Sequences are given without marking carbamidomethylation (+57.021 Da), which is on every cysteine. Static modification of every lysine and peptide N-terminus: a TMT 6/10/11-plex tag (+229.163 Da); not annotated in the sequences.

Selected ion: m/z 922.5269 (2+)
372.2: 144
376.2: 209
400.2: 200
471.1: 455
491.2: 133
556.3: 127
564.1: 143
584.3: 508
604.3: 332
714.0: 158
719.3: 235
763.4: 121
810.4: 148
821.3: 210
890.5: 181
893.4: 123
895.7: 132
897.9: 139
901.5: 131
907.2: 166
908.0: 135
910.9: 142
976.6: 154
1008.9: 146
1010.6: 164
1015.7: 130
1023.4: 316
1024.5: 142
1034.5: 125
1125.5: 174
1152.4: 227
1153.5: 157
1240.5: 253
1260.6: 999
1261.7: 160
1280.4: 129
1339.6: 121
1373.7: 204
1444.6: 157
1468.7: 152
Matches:
  GIALPETVDDVEK [0.99]
Modified residues: only the fixed ones
Chemical formula: C76[13C]8H140N16[15N]2O27
Calculated monoisotopic mass: 1843.0344 Da
Error: +2.6 ppm
Backbone bonds with an ion: 9 of 12
Organism: Homo sapiens
Precursor neutral mass: 1843.039 Da
Explained peaks:
372.2 → a2
376.2 → y1
400.2 → b2
471.1 → b3
556.3 → a4
584.3 → b4
604.3 → y3
719.3 → y4
810.4 → b6
893.4 → b7-H2O
1010.6 → b8
1034.5 → y7
1125.5 → b9
1240.5 → b10
1260.6 → y9
1261.7 → y9 iso1
1339.6 → b11
1373.7 → y10
1444.6 → y11
1468.7 → b12

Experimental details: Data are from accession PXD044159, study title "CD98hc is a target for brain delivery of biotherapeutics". Species: Homo sapiens. The protease used was trypsin. The instrument in this experiment was Orbitrap Fusion; ions were fragmented by CID. Low-resolution MS/MS; allow 0.5 m/z on fragment masses.